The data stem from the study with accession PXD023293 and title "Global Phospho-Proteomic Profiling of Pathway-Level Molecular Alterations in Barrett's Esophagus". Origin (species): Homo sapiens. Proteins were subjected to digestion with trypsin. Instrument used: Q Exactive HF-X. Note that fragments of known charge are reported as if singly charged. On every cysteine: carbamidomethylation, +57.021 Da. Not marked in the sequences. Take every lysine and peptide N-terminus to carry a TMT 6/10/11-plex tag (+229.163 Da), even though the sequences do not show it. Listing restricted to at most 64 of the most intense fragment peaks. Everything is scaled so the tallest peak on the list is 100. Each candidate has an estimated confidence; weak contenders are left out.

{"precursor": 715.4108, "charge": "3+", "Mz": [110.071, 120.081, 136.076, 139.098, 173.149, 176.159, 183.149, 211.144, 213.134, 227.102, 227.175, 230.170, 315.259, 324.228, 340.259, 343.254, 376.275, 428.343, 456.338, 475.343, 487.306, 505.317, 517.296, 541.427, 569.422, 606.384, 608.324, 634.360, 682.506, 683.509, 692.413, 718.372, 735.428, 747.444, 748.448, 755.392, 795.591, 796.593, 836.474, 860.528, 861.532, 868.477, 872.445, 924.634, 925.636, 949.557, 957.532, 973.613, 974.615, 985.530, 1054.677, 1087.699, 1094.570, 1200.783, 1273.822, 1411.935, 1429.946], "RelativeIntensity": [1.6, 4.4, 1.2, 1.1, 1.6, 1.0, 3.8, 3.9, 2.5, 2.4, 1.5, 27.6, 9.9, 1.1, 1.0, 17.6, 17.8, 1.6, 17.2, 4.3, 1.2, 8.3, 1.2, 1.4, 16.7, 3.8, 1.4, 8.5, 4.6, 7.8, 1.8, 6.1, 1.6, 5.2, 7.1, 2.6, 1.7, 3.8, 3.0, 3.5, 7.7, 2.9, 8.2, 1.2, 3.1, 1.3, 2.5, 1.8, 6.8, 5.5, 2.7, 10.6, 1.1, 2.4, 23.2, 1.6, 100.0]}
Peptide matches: {"WTSNPGLPLLTEMVK": "90%"}
Mods: only the fixed ones
Error: -0.5 ppm
Matched intensity: 21%
Bonds covered: 10 of 14
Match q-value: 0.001
Protein match: Mannosyl-oligosaccharide glucosidase (MOGS, Q13724)
Residues: 264-278
Protein's organism: Homo sapiens
Precursor neutral mass: 2143.211 Da
Fragment matches: {"intact tag": 230.170, "y1": 376.275, "y2": 475.343, "b2": 517.296, "y3": 606.384, "b4": 718.372, "y4": 735.428, "y5": 836.474, "b6": 872.445, "y6": 949.557, "a7": 957.532, "b7": 985.530}